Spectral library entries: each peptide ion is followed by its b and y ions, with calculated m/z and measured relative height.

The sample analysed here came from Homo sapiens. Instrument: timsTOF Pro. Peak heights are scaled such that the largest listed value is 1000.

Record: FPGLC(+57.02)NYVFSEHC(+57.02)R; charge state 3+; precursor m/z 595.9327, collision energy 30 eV
415.234, 458 b4
472.209, 1000 y3
686.282, 508 y10²⁺
688.283, 199 y5
689.308, 530 b6
835.352, 377 y6
934.420, 203 y7
1097.483, 288 y8
1098.508, 360 b9

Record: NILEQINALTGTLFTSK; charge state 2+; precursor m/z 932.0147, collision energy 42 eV
335.193, 141 y3
341.218, 610 b3
470.261, 740 b4
482.261, 627 y4
595.345, 203 y5
598.320, 514 b5
696.393, 463 y6
711.404, 294 b6
753.414, 1000 y7
825.446, 328 b7
854.462, 667 y8
896.484, 192 b8
967.546, 491 y9
1152.626, 407 y11
1167.637, 232 b11
1265.710, 209 y12
1268.684, 282 b12
1393.769, 441 y13

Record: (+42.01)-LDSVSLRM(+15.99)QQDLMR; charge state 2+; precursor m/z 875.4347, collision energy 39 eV
358.161, 912 b3
457.229, 1000 b4
657.345, 632 b6
662.329, 920 y5
813.446, 600 b7
1093.524, 856 y8
1293.640, 368 y10
1392.709, 280 y11